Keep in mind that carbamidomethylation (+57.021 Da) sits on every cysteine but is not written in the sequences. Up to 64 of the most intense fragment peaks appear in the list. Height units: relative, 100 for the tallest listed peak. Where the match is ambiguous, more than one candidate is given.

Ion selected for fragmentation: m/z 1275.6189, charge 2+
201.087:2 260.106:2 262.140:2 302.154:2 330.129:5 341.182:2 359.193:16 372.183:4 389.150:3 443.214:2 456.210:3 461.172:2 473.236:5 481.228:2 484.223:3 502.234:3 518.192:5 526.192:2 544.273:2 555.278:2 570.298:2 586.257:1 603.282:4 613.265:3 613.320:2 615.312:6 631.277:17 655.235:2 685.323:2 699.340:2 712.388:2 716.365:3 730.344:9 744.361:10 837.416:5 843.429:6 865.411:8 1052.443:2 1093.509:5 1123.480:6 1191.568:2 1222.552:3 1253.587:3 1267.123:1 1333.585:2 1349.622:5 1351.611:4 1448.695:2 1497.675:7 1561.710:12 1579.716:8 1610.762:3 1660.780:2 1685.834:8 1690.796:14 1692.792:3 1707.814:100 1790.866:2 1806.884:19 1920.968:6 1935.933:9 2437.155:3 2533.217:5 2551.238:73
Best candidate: IGMAEEIVPLFQVAWNDAANPDK and a sodium ion in place of a proton (+21.982 Da), position not fixed by the fragments 0.90
Matched peaks: y15 (1707.814), y16 (1806.884), b6 (631.277), y3 (359.193), y15-NH3 (1690.796), b7 (744.361), b17 (1935.933), y13 (1497.675), y6 (615.312), b8 (843.429), y10 (1123.480), y4 (473.236), internal AEE (330.129), a6 (603.282), a7 (716.365), b6-H2O (613.265), y14 (1610.762), internal GMAE (389.150), y4-NH3 (456.210), b5-H2O (484.223), b5 (502.234), y11 (1222.552), y22 (2437.155), y12-NH3 (1333.585), b3 (302.154), y2 (262.140), internal AEEI (443.214), y5 (544.273), y9 (1052.443), internal GMA (260.106), internal AE (201.087), y3-H2O (341.182), internal MAEE (461.172)

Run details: Biological source: Saccharomyces cerevisiae. Conditions of this sample: material: affinity pull-down eluate. Proteolysis: trypsin. The instrument used was Orbitrap Fusion Lumos. Fragments with a clear isotope pattern were recalculated as singly charged ions.